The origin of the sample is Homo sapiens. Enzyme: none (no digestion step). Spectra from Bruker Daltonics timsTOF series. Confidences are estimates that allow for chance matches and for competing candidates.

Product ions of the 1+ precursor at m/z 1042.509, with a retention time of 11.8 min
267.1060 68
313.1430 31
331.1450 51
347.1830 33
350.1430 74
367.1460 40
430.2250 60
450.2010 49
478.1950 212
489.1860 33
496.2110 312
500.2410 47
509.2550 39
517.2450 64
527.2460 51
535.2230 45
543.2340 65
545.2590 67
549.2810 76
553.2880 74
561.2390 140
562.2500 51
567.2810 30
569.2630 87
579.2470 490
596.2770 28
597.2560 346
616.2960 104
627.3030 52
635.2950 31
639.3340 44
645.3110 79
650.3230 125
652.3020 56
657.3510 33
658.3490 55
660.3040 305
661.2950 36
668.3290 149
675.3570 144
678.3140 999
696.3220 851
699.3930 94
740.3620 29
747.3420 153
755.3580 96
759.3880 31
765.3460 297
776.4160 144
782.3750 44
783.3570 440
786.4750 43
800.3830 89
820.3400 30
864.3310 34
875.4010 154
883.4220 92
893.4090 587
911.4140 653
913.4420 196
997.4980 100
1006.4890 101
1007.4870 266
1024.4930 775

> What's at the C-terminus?
Leucine or isoleucine [L/I].

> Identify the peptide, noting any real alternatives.
EHTQTVSQL (secure)

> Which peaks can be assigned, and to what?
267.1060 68 b2+
313.1430 31 ?
331.1450 51 ?
347.1830 33 y3+
350.1430 74 ?
367.1460 40 ?
430.2250 60 int. TQTV
450.2010 49 ?
478.1950 212 b4-H2O+
489.1860 33 ?
496.2110 312 b4+
500.2410 47 ?
509.2550 39 ?
517.2450 64 ?
527.2460 51 ?
535.2230 45 ?
543.2340 65 ?
545.2590 67 ?
549.2810 76 ?
553.2880 74 ?
561.2390 140 ?
562.2500 51 ?
567.2810 30 ?
569.2630 87 a5+
579.2470 490 b5-H2O+
596.2770 28 ?
597.2560 346 b5+
616.2960 104 ?
627.3030 52 ?
635.2950 31 ?
639.3340 44 ?
645.3110 79 ?
650.3230 125 ?
652.3020 56 ?
657.3510 33 y6-H2O+
658.3490 55 ?
660.3040 305 ?
661.2950 36 ?
668.3290 149 a6+
675.3570 144 y6+
678.3140 999 b6-H2O+
696.3220 851 b6+
699.3930 94 ?
740.3620 29 ?
747.3420 153 ?
755.3580 96 a7+
759.3880 31 y7-NH3+
765.3460 297 b7-H2O+
776.4160 144 y7+
782.3750 44 ?
783.3570 440 b7+
786.4750 43 ?
800.3830 89 ?
820.3400 30 ?
864.3310 34 ?
875.4010 154 ?
883.4220 92 a8+
893.4090 587 b8-H2O+
911.4140 653 b8+
913.4420 196 ?
997.4980 100 ?
1006.4890 101 ?
1007.4870 266 ?
1024.4930 775 prec-H2O+

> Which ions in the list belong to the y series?
y3, y6 and y7.

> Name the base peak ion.
The ion b6-H2O+ gives the peak at m/z 678.3140; it corresponds to the first 6 residues (EHTQTV), charge 1+ after loss of water.